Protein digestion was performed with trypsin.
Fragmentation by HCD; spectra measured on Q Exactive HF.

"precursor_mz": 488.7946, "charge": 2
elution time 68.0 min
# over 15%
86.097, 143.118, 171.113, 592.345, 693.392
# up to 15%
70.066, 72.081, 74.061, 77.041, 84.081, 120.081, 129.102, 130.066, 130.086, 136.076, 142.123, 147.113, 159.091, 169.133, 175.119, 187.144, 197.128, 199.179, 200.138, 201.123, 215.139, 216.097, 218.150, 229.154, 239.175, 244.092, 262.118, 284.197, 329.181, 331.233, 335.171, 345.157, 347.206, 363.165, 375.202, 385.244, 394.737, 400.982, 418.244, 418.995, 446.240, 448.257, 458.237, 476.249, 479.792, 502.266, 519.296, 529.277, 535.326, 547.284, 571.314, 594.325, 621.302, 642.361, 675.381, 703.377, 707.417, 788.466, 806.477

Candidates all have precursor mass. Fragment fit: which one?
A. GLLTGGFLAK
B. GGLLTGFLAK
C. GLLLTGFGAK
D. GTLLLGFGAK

Best fit: A

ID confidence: near certain, 99%
Ion assignments: imm. L/I = 86.097; a2 = 143.118; y7 = 693.392; y6 = 592.345; b2 = 171.113; y8 = 806.477; y2 = 218.150; internal-LT-CO = 187.144; y1 = 147.113; internal-LT = 215.139; y1-H2O = 129.102; imm. F = 120.081; y3 = 331.233; imm. K-NH3 = 84.081; b3 = 284.197; internal-TGGF = 363.165; y8-H2O 2+ = 394.737; y1-NH3 = 130.086; internal-GGF = 262.118; y8-H2O = 788.466; y5 = 535.326; internal-GGFL = 375.202; precursor-H2O 2+ = 479.792; b4 = 385.244; internal-TGG = 216.097; y7-H2O = 675.381; y2-H2O = 200.138; y2-NH3 = 201.123; imm. T = 74.061; internal-LTGG = 329.181; internal-LT-H2O = 197.128